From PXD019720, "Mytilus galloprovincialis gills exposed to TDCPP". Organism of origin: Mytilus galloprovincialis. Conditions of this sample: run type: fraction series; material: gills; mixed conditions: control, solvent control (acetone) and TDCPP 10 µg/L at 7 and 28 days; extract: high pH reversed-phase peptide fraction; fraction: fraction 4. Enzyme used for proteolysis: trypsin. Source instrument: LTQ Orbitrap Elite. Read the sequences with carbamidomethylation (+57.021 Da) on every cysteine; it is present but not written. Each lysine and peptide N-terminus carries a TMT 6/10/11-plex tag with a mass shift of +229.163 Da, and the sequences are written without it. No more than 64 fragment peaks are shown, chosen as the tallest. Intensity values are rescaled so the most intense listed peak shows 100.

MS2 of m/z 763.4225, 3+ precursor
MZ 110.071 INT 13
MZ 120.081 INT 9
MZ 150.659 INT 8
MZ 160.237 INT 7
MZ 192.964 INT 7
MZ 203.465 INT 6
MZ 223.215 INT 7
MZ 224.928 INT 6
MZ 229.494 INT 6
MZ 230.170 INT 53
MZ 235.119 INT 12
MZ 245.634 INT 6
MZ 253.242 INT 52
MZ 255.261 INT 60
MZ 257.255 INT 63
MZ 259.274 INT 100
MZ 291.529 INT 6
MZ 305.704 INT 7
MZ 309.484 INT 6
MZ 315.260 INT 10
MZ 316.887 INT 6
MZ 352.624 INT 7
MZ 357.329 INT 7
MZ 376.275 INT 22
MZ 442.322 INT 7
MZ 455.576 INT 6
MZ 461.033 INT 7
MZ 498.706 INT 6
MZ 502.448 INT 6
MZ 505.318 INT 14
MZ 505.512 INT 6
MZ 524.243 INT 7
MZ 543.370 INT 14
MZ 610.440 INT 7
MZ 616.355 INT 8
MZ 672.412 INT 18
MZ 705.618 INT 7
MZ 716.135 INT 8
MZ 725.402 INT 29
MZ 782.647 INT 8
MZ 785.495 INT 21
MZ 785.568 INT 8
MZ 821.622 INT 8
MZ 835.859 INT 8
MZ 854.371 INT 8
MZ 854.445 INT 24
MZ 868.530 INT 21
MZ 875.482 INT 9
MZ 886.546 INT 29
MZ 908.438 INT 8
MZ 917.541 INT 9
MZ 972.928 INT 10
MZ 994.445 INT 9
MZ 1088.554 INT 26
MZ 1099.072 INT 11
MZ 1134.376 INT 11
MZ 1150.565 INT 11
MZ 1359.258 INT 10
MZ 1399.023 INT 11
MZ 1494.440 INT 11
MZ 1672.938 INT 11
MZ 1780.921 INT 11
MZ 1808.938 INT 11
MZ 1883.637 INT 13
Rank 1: LVTELTVNTPHEGYEK [0.99]
PTMs: only the fixed ones
Molecular formula: C97[13C]8H168N22[15N]2O32
Calculated mass: 2287.2466 Da
Precursor error: -0.4 ppm
Matched intensity: 32%
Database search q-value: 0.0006
Precursor neutral mass: 2287.246 Da
Stretches of unproven order: L1-V2, V7-T9, P10-H11, G13-Y14
Assignments:
whole tag 230.170
y4 725.402
b6 886.546
y7 1088.554
y5 854.445
y1 376.275
b6-H2O 868.530
b5 785.495
b4 672.412
y2 505.318
b3 543.370
H immonium 110.071
a1 315.260
b2 442.322